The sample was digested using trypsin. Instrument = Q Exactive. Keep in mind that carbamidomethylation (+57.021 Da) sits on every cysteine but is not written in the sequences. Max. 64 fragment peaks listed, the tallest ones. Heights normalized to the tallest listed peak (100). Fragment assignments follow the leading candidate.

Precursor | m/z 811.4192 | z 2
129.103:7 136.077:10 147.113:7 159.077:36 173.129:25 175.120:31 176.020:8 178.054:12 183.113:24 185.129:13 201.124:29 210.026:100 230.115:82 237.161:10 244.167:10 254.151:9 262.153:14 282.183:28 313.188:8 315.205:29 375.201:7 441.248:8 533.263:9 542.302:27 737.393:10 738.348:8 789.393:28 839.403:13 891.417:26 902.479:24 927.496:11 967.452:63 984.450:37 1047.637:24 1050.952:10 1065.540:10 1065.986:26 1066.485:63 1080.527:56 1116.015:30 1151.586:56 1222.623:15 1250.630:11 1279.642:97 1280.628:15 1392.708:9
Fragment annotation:
175.12: y1 +R
375.20: y3 +AE
738.35: y6 +YAE
839.40: y7 +T
967.45: y8 +Q
1080.53: y9 +I
1151.59: y10 +A
1222.62: y11 +A
1279.64: y12 +G
1392.71: y13 +I
159.08: b2 +TG
230.12: b3 +A
542.30: b7
185.13: int. AI
313.19: int. AIQ
136.08: Imm-Y
Possible peptides:
- TGAIGAAIQTYAEAER: fairly high, 90%
Mods: none
Precursor mass error: +8.1 ppm
Backbone bonds with an ion: 11 of 15
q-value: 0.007
Precursor neutral mass: 1620.824 Da
Residues whose order the peaks leave open: T1-G2, Y11-E13, A14-E15